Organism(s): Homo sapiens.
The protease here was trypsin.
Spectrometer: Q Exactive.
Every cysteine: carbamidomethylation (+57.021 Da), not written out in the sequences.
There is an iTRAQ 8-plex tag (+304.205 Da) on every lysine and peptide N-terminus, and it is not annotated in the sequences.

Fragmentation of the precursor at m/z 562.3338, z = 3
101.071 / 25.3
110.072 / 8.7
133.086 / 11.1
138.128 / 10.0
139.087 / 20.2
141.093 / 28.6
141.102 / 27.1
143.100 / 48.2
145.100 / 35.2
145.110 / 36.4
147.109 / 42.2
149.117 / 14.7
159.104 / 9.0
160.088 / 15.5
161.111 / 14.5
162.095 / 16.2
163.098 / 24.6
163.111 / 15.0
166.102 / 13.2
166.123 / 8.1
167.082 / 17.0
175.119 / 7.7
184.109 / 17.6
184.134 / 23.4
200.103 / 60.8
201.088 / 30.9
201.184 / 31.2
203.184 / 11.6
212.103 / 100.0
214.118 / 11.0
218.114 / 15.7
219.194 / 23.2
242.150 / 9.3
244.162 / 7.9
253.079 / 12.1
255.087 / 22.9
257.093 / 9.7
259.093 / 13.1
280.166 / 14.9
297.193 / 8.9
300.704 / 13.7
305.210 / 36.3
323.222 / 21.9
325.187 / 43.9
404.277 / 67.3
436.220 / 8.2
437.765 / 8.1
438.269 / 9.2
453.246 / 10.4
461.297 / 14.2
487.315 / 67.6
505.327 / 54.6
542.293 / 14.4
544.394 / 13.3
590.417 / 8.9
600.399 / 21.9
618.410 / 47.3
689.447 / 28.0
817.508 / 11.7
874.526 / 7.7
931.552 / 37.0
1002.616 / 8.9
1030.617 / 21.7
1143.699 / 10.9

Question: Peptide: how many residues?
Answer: Length: 14 residues.

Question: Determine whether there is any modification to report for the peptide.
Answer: Modifications to report: none.

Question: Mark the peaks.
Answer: 218.114 is y2 +QA | 542.293 is y5 +PNI | 404.277 is b1 +V | 505.327 is b2 +T | 618.410 is b3 +I | 689.447 is b4 +A | 817.508 is b5 +Q | 874.526 is b6 +G | 931.552 is b7 +G | 1030.617 is b8 +V | 1143.699 is b9 +L | 200.103 is y2-H2O | 201.088 is y2-NH3 | 487.315 is b2-H2O | 600.399 is b3-H2O | 590.417 is a3 | 1002.616 is a8 | 214.118 is internal GGV | 325.187 is internal LPN | 438.269 is internal LPNI | 453.246 is internal PNIQ | 101.071 is Q immonium | 305.210 is intact tag

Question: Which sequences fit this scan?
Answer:
  VTIAQGGVLPNIQA (prob. 0.99)

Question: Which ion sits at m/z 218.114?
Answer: For m/z 218.114, the assignment is y2: the last 2 residues (QA), charge 1+.